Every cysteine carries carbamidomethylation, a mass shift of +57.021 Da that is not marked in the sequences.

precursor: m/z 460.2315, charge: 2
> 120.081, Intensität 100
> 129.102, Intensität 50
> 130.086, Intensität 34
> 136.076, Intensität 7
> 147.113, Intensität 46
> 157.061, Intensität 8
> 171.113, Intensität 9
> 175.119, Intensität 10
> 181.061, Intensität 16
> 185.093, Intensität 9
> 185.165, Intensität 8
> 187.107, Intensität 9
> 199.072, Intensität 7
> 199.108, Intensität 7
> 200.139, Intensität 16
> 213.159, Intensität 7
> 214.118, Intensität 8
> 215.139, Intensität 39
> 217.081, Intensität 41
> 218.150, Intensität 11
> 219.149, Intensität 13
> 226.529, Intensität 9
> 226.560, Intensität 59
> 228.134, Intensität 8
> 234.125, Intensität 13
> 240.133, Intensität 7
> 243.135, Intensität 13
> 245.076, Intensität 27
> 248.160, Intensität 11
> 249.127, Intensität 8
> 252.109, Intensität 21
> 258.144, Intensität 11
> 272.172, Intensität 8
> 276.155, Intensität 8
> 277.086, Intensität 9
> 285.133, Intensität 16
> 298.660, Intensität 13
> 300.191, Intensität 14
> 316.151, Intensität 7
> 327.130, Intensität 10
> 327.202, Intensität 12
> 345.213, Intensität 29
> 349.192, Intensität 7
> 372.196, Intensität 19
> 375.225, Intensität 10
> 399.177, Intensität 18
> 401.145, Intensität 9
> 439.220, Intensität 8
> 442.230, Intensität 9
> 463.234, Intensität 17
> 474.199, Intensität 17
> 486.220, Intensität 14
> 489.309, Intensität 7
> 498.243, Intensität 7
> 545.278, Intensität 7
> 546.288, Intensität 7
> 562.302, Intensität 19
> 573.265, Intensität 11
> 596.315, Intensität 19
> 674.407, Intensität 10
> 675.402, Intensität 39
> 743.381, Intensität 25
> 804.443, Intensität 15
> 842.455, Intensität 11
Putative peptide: DELVNMAK 0.99
Mods: none
Theoretical neutral mass: 918.4481 Da
Error: +0.4 ppm
Intensity explained: 27%
Bond coverage: 6 of 7
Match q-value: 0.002
Protein match: ABC transporter substrate-binding protein (CBS1_00235, A0ABX5QVM0)
Residues: 160-167
Precursor neutral mass: 918.448 Da
Cleavage: one end was not made by the enzyme
Assignments: 129.102 (y1-H2O); 130.086 (y1-NH3); 147.113 (y1); 200.139 (y2-H2O); 217.081 (a2); 218.150 (y2); 245.076 (b2); 327.202 (LVN internal); 349.192 (y3); 439.220 (b4-H2O); 463.234 (y4); 545.278 (y5-NH3); 562.302 (y5)

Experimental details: Source species: Fervidobacterium changbaicum. The sample: strain: CBS-1; genome: CP026721. The protease used was trypsin. Run on Orbitrap Exploris 480.